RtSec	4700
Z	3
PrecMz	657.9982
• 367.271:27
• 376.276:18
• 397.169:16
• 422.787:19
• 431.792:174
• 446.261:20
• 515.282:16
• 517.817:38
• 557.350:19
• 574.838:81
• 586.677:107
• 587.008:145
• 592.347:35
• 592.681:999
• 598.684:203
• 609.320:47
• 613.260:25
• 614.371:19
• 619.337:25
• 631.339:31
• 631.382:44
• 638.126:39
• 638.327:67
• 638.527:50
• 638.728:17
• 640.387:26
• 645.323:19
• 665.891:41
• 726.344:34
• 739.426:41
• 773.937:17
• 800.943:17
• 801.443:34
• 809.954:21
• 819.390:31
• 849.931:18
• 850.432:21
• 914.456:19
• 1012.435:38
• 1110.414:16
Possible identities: {"(+229.16)-S(+79.97)FS(+79.97)INGDEK(+229.16)K(+229.16)": "99%"}
PTMs: a TMT 6/10/11-plex tag on the N-terminus, phosphorylation on S1, phosphorylation on S3, a TMT 6/10/11-plex tag on K9 and a TMT 6/10/11-plex tag on K10 | Molecular formula: C72[13C]12H139N16[15N]3O30P2 | Calculated monoisotopic mass: 1970.9724 Da | Intensity explained: 24% | Backbone bonds with an ion: 7 of 9 | From protein: Rhomboid-like protease (PF3D7_0506900, Q8I433) | Taxon: Plasmodium falciparum | Neutral mass: 1970.973 Da | Residues the ladder does not order: F2-S3, G6-D7
Peak identities: 367.27 = y2++, 376.28 = y1+, 397.17 = b1+, 422.79 = y3-H2O++, 431.79 = y3++, 446.26 = b2-H3PO4+, 517.82 = y5++, 574.84 = y6++, 613.26 = b3-H3PO4+, 631.38 = y7++, 665.89 = y8-H3PO4++, 726.34 = b4-H3PO4+, 739.43 = y9-H3PO4++, 1012.44 = b7-H3PO4+, 1110.41 = b7+

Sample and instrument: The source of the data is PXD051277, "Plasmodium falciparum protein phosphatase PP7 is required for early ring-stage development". Sample from Plasmodium falciparum 3D7. Sample conditions: strain: 3D7 DiCre PP7-HA:loxP; material: schizonts (saponin-lysed parasite pellet); medium: RPMI 1640 with Albumax II in human erythrocytes; extract: SMOAC phosphopeptide enrichment, basic reversed-phase fractionation; tmt channels: vehicle (DMSO) vs rapamycin-induced PP7 disruption, 5 each; fraction: fraction 4. Digestion protease: trypsin. Instrument = Orbitrap Eclipse; fragmentation = CID.